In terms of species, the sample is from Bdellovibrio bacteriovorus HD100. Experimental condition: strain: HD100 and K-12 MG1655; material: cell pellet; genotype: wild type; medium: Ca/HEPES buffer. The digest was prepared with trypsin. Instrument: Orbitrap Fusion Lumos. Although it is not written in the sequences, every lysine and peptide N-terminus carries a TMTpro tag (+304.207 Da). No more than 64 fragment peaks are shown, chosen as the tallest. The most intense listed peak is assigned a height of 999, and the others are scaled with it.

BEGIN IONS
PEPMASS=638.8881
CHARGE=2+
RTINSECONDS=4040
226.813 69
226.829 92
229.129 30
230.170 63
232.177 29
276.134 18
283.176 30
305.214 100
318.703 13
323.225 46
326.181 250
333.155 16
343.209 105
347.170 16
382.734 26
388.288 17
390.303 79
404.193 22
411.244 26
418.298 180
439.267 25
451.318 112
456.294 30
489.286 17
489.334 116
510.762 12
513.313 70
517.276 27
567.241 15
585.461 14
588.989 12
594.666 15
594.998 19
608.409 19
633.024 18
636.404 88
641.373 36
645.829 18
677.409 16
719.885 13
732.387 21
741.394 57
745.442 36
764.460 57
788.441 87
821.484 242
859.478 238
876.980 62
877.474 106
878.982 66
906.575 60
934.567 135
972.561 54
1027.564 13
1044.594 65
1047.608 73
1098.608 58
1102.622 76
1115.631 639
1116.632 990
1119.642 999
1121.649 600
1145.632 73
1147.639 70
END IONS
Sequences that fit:
1. IAFQGLPAR	high
Mods: only the fixed ones; Elemental formula: C53[13C]7H98N14[15N]2O14; Calculated mass: 1275.7624 Da; Error: -0.6 ppm; Intensity explained: 29%; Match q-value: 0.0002; Protein match: Urocanate hydratase (hutU, Q6MJM2); Location: 398-406; Precursor neutral mass: 1275.762 Da; Stretches of unproven order: P7-R9
Annotation: y2-NH3 at 229.129, whole tag at 305.214, y3-NH3 at 326.181, int. FQG at 333.155, y3 at 343.209, int. AFQ at 347.170, a1 at 390.303, int. AFQG at 404.193, b1 at 418.298, y4-NH3 at 439.267, y4 at 456.294, b2 at 489.334, y5 at 513.313, a3 at 608.409, b3 at 636.404, y6 at 641.373, b4 at 764.460, y7 at 788.441, b5 at 821.484, y8 at 859.478, a6 at 906.575, b6 at 934.567